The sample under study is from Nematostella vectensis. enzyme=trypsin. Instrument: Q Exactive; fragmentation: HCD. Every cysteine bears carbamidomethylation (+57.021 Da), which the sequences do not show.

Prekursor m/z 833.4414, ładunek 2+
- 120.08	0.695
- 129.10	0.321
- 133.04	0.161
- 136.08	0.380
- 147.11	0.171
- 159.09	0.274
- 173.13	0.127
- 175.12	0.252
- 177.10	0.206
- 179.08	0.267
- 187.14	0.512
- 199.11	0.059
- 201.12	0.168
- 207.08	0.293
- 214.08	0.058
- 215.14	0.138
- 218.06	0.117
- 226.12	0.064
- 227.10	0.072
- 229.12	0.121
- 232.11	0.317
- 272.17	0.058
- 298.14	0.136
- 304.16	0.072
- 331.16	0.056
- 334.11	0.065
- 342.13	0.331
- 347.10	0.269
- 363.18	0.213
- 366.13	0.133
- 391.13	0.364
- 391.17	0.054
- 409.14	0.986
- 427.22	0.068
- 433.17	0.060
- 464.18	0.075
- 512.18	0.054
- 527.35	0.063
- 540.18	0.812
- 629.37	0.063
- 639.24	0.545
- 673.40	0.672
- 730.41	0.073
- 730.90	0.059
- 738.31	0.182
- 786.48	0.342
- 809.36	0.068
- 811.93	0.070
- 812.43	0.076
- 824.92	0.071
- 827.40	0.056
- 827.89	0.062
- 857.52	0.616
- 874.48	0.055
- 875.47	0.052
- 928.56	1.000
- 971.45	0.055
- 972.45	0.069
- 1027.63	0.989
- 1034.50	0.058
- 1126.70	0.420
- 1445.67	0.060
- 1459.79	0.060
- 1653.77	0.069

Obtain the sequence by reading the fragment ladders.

The precursor ion at m/z 833.4414 carries charge 2+, so its neutral mass is 1664.868 Da.

Here is the y series, read from the C-terminus and starting from water plus a proton (19.018):
y1 175.12: +156.10 = R
y2 304.16: +129.04 = E
y ion 673.40: +369.24 = an open gap
y ion 786.48: +113.08 = L/I
y ion 857.52: +71.04 = A
y ion 928.56: +71.04 = A
y ion 1027.63: +99.07 = V
y ion 1126.70: +99.07 = V
y ion 1459.79: +333.09 = an open gap
Beyond the last y ion, up to the whole peptide (MH+): 206.09 = Y with the terminal +43.01

With a proton (1.007) as the starting point, the b ladder from the N-terminus reads:
b1 207.08: +206.07 = Y with the terminal +43.01
b3 409.14: +202.06 = possibly A + M, or D + S (order not shown)
b4 540.18: +131.04 = M
b5 639.24: +99.06 = V
b6 738.31: +99.07 = V

What the steps support is [Carbamyl]-Y[202.06]MVVAAL[369.24]ER; they leave the rest open. Read L as L or I.

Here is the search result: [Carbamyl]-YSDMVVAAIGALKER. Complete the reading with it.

SD accounts for the 202.06 gap (calc. 202.059).
GALK accounts for the 369.24 gap (calc. 369.238).
The whole peptide comes to 1664.856 Da, against 1664.868 measured.

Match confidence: high, 90%
What each peak is:
136.08 → imm Y
175.12 → y1
179.08 → a1
207.08 → b1
304.16 → y2
334.11 → int(SDM)
391.13 → b3-18
409.14 → b3
433.17 → int(SDMV)
512.18 → a4
540.18 → b4
629.37 → y12^2+
639.24 → b5
673.40 → y6
730.41 → y14^2+
738.31 → b6
786.48 → y7
824.92 → parent-17^2+
857.52 → y8
928.56 → y9
1027.63 → y10
1126.70 → y11
1459.79 → y14